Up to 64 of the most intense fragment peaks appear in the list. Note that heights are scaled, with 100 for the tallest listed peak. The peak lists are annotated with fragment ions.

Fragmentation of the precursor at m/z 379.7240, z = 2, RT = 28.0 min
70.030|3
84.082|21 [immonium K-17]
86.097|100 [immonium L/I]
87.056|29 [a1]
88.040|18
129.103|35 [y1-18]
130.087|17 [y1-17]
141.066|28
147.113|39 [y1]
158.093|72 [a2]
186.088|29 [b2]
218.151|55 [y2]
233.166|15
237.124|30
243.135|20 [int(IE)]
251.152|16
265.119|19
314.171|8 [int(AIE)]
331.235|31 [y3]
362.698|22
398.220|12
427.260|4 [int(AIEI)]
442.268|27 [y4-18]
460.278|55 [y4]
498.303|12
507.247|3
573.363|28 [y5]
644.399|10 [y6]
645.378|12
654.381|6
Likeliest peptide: NAIEIAK - firm
Calculated monoisotopic mass: 757.4334 Da | Error: +0.1 ppm | Matched intensity: 75% | Bond coverage: 6 of 6 | Measured neutral mass: 757.433 Da

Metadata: Sample organism: Plasmodium falciparum 3D7. Recorded for this sample: strain: 3D7. The enzyme used for digestion was trypsin. Note that the data were acquired on Q Exactive HF-X with HCD fragmentation.